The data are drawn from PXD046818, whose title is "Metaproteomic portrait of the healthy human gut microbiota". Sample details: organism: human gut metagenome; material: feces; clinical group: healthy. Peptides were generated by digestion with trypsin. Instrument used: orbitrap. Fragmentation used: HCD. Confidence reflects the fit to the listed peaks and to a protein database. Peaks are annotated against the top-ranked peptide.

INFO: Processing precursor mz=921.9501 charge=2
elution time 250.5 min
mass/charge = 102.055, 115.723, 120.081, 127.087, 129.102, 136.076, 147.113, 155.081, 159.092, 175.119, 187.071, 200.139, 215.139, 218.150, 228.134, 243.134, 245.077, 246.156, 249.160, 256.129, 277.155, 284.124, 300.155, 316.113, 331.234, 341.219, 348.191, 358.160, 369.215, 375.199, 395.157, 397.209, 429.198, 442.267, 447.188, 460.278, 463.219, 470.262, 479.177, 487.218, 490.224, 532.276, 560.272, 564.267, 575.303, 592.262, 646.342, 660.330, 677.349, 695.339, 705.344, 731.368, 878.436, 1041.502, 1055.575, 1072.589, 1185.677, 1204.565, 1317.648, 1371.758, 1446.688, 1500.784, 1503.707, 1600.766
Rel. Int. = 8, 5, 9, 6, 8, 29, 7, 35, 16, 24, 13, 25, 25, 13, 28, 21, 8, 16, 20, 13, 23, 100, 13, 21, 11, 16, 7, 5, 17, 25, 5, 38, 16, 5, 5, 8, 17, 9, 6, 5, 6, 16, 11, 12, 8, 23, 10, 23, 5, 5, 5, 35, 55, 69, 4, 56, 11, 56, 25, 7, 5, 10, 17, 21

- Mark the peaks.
  y1 = 175.119, y2 = 246.156, y3 = 375.199, y4 = 490.224, y6 = 660.330, y7 = 731.368, y8 = 878.436, y9 = 1041.502, y10 = 1204.565, y11 = 1317.648, y12 = 1446.688, y13 = 1503.707, y14 = 1600.766, b2 = 243.134, b4 = 397.209, a2 = 215.139, a4 = 369.215, internal-PG-CO = 127.087, internal-PG = 155.081, internal-GE = 187.071, internal-DE = 245.077, internal-LY-CO = 249.160, internal-LY = 277.155, internal-EPG = 284.124, internal-GEL = 300.155, internal-DEA = 316.113, internal-IDE = 358.160, internal-IDEA = 429.198, internal-GELY = 463.219, internal-PGELY = 560.272, immonium E = 102.055, immonium F = 120.081, immonium Y = 136.076

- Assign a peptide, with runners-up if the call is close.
  LEPGELYYFAGIDEAR - 99%

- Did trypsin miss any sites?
  Zero.

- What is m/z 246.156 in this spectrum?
  The peak at m/z 246.156 comes from y2, that is, the last 2 residues (AR), charge 1+.

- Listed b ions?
  b2 and b4.

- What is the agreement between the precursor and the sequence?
  Expected m/z 921.9491; deviation +1.1 ppm.